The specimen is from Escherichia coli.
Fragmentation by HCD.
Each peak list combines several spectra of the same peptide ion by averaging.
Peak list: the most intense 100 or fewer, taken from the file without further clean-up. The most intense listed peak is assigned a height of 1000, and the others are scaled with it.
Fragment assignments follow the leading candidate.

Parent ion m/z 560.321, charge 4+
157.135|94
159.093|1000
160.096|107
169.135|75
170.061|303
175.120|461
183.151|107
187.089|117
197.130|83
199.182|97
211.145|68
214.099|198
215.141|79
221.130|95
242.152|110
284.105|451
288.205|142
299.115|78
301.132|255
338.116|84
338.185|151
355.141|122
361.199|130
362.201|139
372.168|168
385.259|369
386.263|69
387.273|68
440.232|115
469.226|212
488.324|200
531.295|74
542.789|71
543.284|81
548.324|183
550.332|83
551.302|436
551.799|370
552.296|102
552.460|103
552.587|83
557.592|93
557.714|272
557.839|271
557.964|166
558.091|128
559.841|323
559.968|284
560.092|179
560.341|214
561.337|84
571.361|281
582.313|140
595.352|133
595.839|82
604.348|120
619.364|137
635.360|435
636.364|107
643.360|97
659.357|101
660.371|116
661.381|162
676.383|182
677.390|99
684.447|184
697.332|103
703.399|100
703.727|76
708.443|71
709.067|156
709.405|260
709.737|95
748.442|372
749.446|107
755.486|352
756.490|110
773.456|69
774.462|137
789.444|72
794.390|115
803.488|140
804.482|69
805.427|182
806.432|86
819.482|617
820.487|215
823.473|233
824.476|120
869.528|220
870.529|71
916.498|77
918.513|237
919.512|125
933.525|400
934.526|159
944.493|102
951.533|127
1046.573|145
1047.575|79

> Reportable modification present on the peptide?
Nope.

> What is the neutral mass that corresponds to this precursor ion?
That works out to 2237.255 Da: (m/z − 1.00728) × 4.

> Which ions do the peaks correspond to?
y1 = 175.120; a2 = 183.151; b2 = 211.145; y2 = 288.205; y3 = 385.259; y3 M+1 = 386.263; y4-NH3 = 531.295; y4 = 548.324; y5-NH3 = 659.357; y5 = 676.383; y5 M+1 = 677.390; b6 = 708.443; y17+++ = 709.067; y17+++ M+1 = 709.405; y17+++ M+2 = 709.737; y6 = 805.427; y6 M+1 = 806.432; y7 = 918.513; y7 M+1 = 919.512; y8 = 1046.573; y8 M+1 = 1047.575

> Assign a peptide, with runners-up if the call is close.
LPVRIELDQKQLEQYPLR
ID confidence: 99%

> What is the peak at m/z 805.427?
Identity of m/z 805.427: y6 - the last 6 residues (EQYPLR), charge 1+.

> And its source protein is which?
Multidrug export protein EmrA (emrA, P27303), residues 319 to 336.

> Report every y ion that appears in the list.
y1, y2, y3, y4, y5, y6, y7, y8 and y17.